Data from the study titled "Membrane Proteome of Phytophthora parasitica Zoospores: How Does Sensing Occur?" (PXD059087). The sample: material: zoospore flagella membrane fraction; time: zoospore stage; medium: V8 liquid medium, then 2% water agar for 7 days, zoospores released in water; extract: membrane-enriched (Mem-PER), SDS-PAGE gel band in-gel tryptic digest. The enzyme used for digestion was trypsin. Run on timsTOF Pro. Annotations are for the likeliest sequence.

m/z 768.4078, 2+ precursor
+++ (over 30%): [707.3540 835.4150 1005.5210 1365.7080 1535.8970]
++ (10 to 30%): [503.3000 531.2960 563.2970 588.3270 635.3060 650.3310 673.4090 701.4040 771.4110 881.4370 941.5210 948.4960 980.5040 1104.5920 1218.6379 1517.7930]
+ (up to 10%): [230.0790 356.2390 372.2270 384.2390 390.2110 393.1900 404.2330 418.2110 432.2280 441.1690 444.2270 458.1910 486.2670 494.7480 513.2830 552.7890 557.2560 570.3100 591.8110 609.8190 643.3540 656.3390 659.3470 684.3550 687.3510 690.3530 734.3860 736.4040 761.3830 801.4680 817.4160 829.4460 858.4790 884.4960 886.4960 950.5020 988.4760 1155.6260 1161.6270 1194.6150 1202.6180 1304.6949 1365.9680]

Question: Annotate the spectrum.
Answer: 393.1900 y3 | 563.2970 y5 | 650.3310 y6 | 707.3540 y7 | 835.4150 y8 | 418.2110 y8 2+ | 948.4960 y9 | 1005.5210 y10 | 1104.5920 y11 | 552.7890 y11 2+ | 1161.6270 y12 | 1218.6379 y13 | 609.8190 y13 2+ | 1365.7080 y14 | 432.2280 b5 | 531.2960 b6 | 588.3270 b7 | 701.4040 b8 | 829.4460 b9 | 886.4960 b10 | 643.3540 y7-CH4SO | 771.4110 y8-CH4SO | 817.4160 y8-H2O | 884.4960 y9-CH4SO | 941.5210 y10-CH4SO | 988.4760 y10-NH3 | 494.7480 y10-NH3 2+ | 513.2830 b6-H2O | 570.3100 b7-H2O | 404.2330 a5 | 503.3000 a6 | 673.4090 a8 | 801.4680 a9 | 736.4040 parent-CH4SO 2+

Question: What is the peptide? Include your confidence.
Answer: GLFGGVGLQGSGIM(ox)AR
Match confidence: 99%
Other candidates: none